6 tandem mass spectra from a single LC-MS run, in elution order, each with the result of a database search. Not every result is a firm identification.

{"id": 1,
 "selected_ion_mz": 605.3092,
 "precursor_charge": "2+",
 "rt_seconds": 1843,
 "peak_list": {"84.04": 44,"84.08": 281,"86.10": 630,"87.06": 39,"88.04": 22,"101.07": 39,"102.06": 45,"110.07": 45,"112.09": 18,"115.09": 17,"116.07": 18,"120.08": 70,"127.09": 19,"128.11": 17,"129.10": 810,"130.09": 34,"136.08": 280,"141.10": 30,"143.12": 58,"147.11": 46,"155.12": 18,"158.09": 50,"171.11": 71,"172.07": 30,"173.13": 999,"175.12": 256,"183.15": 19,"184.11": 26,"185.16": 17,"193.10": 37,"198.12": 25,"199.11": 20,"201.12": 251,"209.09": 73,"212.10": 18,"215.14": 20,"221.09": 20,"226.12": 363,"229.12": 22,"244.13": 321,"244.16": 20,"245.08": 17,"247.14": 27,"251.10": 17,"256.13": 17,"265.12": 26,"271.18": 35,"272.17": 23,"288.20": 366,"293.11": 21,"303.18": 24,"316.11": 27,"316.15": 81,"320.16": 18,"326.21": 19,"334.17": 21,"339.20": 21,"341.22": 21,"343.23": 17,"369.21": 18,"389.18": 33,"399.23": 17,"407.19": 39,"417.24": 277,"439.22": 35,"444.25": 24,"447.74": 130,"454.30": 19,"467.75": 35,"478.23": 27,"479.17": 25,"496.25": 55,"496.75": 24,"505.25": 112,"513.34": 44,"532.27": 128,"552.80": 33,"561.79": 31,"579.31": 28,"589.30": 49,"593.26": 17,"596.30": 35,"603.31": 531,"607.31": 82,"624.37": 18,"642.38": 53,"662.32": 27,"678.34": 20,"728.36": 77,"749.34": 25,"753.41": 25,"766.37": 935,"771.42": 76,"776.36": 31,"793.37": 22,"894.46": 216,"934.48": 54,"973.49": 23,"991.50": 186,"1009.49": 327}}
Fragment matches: 173.13 = a2, 766.37 = y6, 86.10 = L/I immonium, 603.31 = y5, 288.20 = y2, 1009.49 = y8, 244.13 = internal DK, 84.08 = K-NH3 immonium, 136.08 = Y immonium, 417.24 = y3, 175.12 = y1, 201.12 = b2, 894.46 = y7, 447.74 = y7²⁺, 532.27 = y4, 505.25 = y8²⁺, 607.31 = b5, 316.15 = b3, 158.09 = y1-NH3, 589.30 = b5-H2O, 102.06 = E immonium, 84.04 = E-H2O immonium, 407.19 = internal DKY, 271.18 = y2-NH3, 439.22 = y7-NH3²⁺, 596.30 = precursor-H2O²⁺, 561.79 = y9²⁺, 579.31 = a5, 316.11 = internal ADE, 749.34 = y6-NH3, 444.25 = b4, 229.12 = internal LD, 793.37 = b7, 88.04 = D immonium, 678.34 = b6, 112.09 = R-NH3 immonium, 399.23 = y3-H2O, 245.08 = internal DE
Rank 1: SLDKYADELR
Assignment confidence: 0.99
Chemical formula: C52H84N14O19
Backbone bonds with an ion: 9 of 9
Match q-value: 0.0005
Protein's organism: Phaeodactylum tricornutum

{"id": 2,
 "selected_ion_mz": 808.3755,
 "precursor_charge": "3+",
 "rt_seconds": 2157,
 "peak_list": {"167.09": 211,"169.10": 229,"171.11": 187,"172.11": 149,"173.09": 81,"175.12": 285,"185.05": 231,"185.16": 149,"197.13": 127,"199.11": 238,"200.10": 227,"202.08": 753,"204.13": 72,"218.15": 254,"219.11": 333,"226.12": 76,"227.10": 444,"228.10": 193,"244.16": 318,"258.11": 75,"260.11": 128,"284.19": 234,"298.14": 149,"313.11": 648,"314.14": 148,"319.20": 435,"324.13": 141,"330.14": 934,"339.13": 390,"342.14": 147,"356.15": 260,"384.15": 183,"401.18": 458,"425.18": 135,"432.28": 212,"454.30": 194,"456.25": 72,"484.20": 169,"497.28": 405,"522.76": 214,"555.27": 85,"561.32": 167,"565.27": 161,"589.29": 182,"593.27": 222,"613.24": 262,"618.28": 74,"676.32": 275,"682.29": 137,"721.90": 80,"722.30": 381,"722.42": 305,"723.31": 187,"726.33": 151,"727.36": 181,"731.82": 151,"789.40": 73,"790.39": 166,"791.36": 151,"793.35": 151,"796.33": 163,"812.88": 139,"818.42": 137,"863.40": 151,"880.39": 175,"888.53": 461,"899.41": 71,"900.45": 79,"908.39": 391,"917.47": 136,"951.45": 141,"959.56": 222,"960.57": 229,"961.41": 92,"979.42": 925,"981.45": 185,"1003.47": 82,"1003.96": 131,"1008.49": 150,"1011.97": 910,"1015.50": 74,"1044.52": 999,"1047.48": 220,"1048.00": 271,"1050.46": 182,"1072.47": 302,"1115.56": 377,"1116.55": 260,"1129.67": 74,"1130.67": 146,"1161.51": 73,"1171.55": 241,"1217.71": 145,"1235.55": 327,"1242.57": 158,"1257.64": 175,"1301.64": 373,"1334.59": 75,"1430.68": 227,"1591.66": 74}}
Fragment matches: 1044.52 = y9, 330.14 = b3, 1011.97 = y17²⁺, 202.08 = b2, 313.11 = b3-NH3, 401.18 = b4, 319.20 = y3, 1115.56 = y10, 1301.64 = y11, 613.24 = internal PEEQE, 218.15 = y2, 185.05 = b2-NH3, 1430.68 = y12, 593.27 = internal PAETH[Carbamidomethyl], 1047.48 = y18²⁺, 522.76 = y9²⁺, 432.28 = y4, 384.15 = b4-NH3, 484.20 = internal PEEQ, 561.32 = y5, 726.33 = internal PEEQEL, 863.40 = y14²⁺, 298.14 = internal PAE, 314.14 = internal NQA, 812.88 = y13²⁺, 818.42 = y7, 425.18 = internal ETH[Carbamidomethyl], 1003.96 = y17-NH3²⁺+i, 1003.47 = y17-NH3²⁺
Rank 1: SNQAPAETH[Carbamidomethyl]EWAPEEQELTAK
Assignment confidence: 0.80
Other contenders: SNQAPAETHE[Carbamidomethyl]WAPEEQELTAK (0.10)
Same sequence; the site is what is uncertain.
Protein's organism: Phaeodactylum tricornutum

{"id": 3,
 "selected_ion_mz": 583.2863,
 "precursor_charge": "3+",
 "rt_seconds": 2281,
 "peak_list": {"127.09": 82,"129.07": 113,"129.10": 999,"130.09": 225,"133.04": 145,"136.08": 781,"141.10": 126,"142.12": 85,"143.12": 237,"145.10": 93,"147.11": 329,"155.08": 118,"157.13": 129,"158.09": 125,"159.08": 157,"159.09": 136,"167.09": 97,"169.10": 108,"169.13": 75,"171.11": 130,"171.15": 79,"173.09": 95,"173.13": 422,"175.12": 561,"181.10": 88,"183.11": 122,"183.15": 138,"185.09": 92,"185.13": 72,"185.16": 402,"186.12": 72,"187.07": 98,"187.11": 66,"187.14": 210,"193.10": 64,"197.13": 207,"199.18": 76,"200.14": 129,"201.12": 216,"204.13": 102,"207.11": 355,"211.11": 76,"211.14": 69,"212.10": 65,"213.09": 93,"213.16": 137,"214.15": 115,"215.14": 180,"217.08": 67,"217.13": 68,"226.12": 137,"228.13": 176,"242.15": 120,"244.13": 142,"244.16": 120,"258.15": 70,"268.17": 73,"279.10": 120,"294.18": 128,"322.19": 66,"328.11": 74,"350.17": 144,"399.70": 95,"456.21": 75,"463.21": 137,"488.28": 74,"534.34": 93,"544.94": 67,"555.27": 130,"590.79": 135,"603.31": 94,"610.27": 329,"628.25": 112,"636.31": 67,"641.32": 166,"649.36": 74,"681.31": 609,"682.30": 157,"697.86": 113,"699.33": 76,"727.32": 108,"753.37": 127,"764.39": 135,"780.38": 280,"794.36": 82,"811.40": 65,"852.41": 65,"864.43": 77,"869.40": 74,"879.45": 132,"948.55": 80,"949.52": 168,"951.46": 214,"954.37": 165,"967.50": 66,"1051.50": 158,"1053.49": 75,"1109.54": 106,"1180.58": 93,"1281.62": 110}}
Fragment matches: 681.31 = y5, 175.12 = y1, 610.27 = y4, 780.38 = y6, 1051.50 = y8, 133.04 = C(cam) immonium, 463.21 = y3, 879.45 = y7, 158.09 = y1-NH3, 242.15 = b3, 214.15 = a3, 129.07 = b2, 869.40 = b8
Rank 1: AGLPDDKD[Carbamidomethyl]VVAFQC[Carbamidomethyl]R
Assignment confidence: 0.70

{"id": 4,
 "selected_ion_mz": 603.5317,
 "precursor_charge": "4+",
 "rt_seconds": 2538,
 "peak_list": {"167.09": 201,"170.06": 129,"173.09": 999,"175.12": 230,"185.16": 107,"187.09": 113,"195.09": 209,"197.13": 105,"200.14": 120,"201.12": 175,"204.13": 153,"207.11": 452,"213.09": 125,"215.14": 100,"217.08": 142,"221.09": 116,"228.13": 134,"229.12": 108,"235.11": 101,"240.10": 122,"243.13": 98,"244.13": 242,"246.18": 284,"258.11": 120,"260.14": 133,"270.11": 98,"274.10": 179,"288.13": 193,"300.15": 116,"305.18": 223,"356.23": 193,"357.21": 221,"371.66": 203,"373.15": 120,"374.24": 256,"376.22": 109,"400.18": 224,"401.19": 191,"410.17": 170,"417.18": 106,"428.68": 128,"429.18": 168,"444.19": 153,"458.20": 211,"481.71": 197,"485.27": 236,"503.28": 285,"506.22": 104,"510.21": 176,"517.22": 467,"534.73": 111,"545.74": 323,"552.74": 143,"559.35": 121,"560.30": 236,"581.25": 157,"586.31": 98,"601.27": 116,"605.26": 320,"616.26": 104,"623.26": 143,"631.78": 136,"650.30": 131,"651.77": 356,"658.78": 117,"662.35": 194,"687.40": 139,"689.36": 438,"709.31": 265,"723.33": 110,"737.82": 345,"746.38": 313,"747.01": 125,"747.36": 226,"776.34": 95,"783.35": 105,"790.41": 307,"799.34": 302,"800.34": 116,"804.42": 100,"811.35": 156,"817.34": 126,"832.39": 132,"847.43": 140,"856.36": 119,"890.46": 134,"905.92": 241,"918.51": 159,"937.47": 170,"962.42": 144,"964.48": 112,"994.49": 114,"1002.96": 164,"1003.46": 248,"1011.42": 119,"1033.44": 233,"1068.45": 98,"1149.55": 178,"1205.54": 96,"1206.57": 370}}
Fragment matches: 173.09 = b2, 689.36 = y5, 737.82 = b13²⁺, 790.41 = y6, 503.28 = y4, 246.18 = y2, 374.24 = y3, 244.13 = b3, 905.92 = y14²⁺, 485.27 = y4-H2O, 357.21 = y3-NH3, 458.20 = internal RED[Carbamidomethyl], 356.23 = y3-H2O, 1149.55 = y9, 937.47 = y7, 429.18 = internal AYGH, 1002.96 = y16²⁺, 811.35 = b14²⁺, 444.19 = internal WEQ, 623.26 = b11-NH3²⁺, 631.78 = b11²⁺, 832.39 = y13²⁺, 747.01 = y18³⁺, 601.27 = b6, 723.33 = y17³⁺, 417.18 = internal TWE
Rank 1: TAAYGHFGRED[Carbamidomethyl]PDFTWEQVK
Assignment confidence: 0.30
Other contenders: TAAYGHFGRE[Carbamidomethyl]DPDFTWEQVK (0.30); TAAYGHFGREDPD[Carbamidomethyl]FTWEQVK (0.15)
Same sequence; the site is what is uncertain.

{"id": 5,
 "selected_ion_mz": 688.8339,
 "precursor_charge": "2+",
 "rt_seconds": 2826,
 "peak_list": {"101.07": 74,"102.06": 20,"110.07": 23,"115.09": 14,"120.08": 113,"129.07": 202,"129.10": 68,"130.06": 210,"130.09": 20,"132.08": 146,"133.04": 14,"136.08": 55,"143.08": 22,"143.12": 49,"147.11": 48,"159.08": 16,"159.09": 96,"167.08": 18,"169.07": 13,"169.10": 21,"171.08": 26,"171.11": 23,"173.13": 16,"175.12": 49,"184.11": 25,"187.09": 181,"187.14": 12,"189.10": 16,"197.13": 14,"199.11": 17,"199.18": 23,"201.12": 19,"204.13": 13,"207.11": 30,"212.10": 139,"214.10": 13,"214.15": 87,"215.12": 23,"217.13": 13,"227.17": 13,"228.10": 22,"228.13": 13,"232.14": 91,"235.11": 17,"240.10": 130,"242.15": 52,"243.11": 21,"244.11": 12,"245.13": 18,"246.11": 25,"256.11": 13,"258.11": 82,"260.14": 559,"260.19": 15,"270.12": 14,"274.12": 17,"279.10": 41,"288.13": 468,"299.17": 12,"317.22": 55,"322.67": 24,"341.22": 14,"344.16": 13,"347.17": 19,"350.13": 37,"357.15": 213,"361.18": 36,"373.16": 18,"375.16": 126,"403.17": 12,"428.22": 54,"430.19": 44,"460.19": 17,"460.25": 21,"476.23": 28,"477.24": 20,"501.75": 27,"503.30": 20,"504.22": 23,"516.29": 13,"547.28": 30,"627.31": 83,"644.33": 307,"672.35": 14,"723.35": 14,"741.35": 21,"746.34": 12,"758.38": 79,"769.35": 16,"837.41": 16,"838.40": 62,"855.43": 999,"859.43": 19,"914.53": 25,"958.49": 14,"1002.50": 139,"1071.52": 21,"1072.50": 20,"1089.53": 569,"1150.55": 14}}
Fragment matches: 855.43 = y7, 1089.53 = y9, 260.14 = a2, 288.13 = b2, 644.33 = y5, 357.15 = b3-H2O, 212.10 = internal PN, 1002.50 = y8, 375.16 = b3, 120.08 = F immonium, 159.09 = W immonium, 627.31 = y5-NH3, 758.38 = y6, 838.40 = y7-NH3, 428.22 = y7²⁺, 175.12 = y1, 361.18 = y2, 207.11 = internal SF-CO, 547.28 = y4, 501.75 = y8²⁺, 184.11 = internal PN-CO, 322.67 = y5²⁺, 504.22 = b4-H2O, 1071.52 = y9-H2O, 460.25 = y3, 741.35 = y6-NH3, 1072.50 = y9-NH3, 347.17 = a3, 245.13 = internal FP, 274.12 = internal WS, 235.11 = internal SF, 837.41 = y7-H2O, 270.12 = b2-H2O, 217.13 = internal FP-CO, 256.11 = internal WS-H2O, 344.16 = y2-NH3
Rank 1: TWSFPNPSVE[Carbamidomethyl]R
Assignment confidence: 0.70

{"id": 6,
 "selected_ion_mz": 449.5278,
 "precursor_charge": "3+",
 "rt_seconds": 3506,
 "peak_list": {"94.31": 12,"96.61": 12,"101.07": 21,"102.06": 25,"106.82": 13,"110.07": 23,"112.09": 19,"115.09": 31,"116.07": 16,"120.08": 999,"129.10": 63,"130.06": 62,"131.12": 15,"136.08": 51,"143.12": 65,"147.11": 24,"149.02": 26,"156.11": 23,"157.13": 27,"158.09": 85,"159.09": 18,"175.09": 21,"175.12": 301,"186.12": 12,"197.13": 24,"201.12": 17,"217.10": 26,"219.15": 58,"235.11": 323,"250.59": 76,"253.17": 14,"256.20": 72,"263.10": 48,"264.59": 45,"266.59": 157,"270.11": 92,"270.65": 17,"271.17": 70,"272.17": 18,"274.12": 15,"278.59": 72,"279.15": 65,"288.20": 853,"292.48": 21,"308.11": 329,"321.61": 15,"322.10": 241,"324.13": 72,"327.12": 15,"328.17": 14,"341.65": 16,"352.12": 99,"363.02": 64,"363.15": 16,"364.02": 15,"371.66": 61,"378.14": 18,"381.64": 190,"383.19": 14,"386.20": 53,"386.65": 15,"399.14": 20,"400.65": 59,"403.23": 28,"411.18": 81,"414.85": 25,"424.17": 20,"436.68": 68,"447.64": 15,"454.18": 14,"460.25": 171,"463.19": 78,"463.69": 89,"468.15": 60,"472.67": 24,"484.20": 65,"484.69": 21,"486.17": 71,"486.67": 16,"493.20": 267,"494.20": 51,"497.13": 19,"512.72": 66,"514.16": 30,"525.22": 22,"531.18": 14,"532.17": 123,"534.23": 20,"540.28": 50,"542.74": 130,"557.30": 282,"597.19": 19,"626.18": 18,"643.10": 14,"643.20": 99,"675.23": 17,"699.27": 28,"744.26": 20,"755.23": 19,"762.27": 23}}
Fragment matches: 120.08 = F immonium, 288.20 = y2, 235.11 = a2, 175.12 = y1, 557.30 = y5, 493.20 = y9²⁺, 460.25 = y4, 542.74 = y10²⁺, 643.20 = b6, 270.11 = internal PGD, 158.09 = y1-NH3, 411.18 = y11³⁺, 271.17 = y2-NH3, 484.20 = y9-H2O²⁺, 279.15 = y5²⁺, 386.20 = y3-NH3, 540.28 = y5-NH3, 263.10 = b2, 403.23 = y3, 484.69 = y9-NH3²⁺, 112.09 = R-NH3 immonium
Rank 1: DFVGGEFPGDLR with a calcium ion in place of two protons (+37.947 Da) (unlocalised)
Assignment confidence: 0.90
Protein's organism: Phaeodactylum tricornutum

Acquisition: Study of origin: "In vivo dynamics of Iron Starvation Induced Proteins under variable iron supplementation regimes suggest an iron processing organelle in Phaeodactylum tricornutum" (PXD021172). The sample material stems from Phaeodactylum tricornutum. The sample: material: cells. The digest was prepared with trypsin. Data were collected on Q Exactive Plus.